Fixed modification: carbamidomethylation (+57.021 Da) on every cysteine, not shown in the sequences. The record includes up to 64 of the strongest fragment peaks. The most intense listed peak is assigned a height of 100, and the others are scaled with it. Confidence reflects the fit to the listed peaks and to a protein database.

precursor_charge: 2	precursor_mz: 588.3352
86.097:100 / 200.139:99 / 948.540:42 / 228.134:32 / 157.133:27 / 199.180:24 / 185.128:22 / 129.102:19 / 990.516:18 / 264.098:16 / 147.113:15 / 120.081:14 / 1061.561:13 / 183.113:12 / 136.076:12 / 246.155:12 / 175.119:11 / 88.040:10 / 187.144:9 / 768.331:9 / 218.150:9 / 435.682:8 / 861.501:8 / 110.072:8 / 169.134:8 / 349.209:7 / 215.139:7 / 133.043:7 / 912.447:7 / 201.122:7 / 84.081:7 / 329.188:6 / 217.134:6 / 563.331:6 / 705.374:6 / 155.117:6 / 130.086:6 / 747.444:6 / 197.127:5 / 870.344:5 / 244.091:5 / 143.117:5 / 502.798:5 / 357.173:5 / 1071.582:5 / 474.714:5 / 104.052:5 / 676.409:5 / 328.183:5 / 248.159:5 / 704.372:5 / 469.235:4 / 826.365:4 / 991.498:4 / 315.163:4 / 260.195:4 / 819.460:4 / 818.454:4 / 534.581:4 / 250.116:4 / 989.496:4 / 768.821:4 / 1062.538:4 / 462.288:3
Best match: NISNALTITTK
Confidence in the match: 0.99
Lower-ranked matches: none close
PTMs: none
Calculated mass: 1174.6558 Da
Protein: Secernin-2 (PSYICH_LOCUS9419, A0A9P0GGZ7)
Location: 186-196
Measured neutral mass: 1174.656 Da
Residues whose order the peaks leave open: N1-I2, N4-L6
Fragment matches:
86.097:100 Imm-L/I / 200.139:99 a2 / 948.540:42 y9 / 228.134:32 b2 / 157.133:27 AL-CO internal / 199.180:24 unknown / 185.128:22 AL internal / 129.102:19 y1-H2O / 990.516:18 unknown / 264.098:16 unknown / 147.113:15 y1 / 120.081:14 unknown / 1061.561:13 unknown / 183.113:12 IS-H2O internal / 136.076:12 unknown / 246.155:12 unknown / 175.119:11 unknown / 88.040:10 unknown / 187.144:9 LT-CO internal / 768.331:9 unknown / 218.150:9 unknown / 435.682:8 unknown / 861.501:8 y8 / 110.072:8 unknown / 169.134:8 unknown / 349.209:7 y3 / 215.139:7 LT internal / 133.043:7 unknown / 912.447:7 unknown / 201.122:7 IS internal / 84.081:7 Imm-K-NH3 / 329.188:6 unknown / 217.134:6 unknown / 563.331:6 y5 / 705.374:6 unknown / 155.117:6 unknown / 130.086:6 y1-NH3 / 747.444:6 unknown / 197.127:5 LT-H2O internal / 870.344:5 unknown / 244.091:5 unknown / 143.117:5 unknown / 502.798:5 unknown / 357.173:5 unknown / 1071.582:5 unknown / 474.714:5 unknown / 104.052:5 unknown / 676.409:5 unknown / 328.183:5 unknown / 248.159:5 y2 / 704.372:5 unknown / 469.235:4 unknown / 826.365:4 unknown / 991.498:4 unknown / 315.163:4 b3 / 260.195:4 unknown / 819.460:4 unknown / 818.454:4 unknown / 534.581:4 unknown / 250.116:4 unknown / 989.496:4 unknown / 768.821:4 unknown / 1062.538:4 unknown / 462.288:3 y4

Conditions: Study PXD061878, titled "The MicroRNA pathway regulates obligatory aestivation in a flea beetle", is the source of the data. Origin (species): Psylliodes chrysocephalus. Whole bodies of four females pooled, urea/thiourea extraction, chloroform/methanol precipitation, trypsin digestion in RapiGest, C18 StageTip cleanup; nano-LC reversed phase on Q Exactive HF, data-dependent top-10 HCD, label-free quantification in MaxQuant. Sample conditions: material: whole body, adult females (pool of 4). The proteins underwent trypsin digestion. The fragments were produced by HCD.